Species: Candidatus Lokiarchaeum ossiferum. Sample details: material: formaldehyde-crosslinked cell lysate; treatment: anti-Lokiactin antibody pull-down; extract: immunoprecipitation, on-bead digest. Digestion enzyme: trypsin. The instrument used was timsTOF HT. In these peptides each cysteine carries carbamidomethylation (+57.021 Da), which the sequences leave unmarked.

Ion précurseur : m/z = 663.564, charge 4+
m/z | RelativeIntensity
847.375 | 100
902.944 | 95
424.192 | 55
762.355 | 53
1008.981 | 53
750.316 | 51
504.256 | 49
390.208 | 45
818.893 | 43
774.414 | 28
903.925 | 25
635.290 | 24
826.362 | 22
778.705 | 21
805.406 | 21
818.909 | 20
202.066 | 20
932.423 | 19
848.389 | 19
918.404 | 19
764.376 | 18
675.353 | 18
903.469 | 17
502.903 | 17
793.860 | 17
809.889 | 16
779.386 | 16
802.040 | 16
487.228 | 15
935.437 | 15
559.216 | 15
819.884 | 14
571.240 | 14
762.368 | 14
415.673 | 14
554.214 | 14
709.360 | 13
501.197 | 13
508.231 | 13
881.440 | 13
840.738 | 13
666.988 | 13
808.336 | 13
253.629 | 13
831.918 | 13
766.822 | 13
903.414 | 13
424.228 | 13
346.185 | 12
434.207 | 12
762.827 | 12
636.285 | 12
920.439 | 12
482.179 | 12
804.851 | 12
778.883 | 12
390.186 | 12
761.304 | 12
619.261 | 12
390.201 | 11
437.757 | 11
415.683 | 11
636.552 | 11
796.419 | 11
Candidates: {"FTANIINVIGPETDIPAPDMNTGGR plus a calcium ion in place of two protons (+37.947 Da), site not determined": "40%"}
Assigned peaks:
390.208  y4+
504.256  y5+ +N
635.290  y6+ +M
750.316  y7+ +D
847.375  y8+ +P
424.192  y8++
918.404  y9+ +A
508.231  y10++ +P
804.851  y15++
434.207  b4+
774.414  b7+ +IIN
487.228  y5-NH3+
415.673  y8-NH3++
559.216  PDMNT internal